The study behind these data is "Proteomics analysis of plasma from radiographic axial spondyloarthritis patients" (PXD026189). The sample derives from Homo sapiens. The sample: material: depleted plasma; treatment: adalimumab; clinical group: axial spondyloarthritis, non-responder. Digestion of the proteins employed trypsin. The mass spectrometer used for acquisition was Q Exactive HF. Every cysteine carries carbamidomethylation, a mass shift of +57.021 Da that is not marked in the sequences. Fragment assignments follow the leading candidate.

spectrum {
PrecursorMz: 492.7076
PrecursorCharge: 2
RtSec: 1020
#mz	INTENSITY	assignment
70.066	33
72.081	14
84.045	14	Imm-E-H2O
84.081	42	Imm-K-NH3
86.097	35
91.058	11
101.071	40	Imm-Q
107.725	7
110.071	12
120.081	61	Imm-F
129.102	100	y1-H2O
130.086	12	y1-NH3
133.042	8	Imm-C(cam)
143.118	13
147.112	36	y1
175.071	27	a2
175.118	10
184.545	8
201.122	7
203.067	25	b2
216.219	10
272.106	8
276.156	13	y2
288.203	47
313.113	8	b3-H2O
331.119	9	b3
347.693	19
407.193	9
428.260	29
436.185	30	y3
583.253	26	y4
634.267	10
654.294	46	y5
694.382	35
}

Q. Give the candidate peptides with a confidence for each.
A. DSQAFCEK
Assignment confidence: confident

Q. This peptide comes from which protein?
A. Alpha-2-macroglobulin (A2M, P01023), residues 282 to 289.

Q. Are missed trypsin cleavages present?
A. No, none.

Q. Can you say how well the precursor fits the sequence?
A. By calculation the m/z is 492.7082, which means an error of -1.2 ppm.

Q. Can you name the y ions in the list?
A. y1, y2, y3, y4 and y5.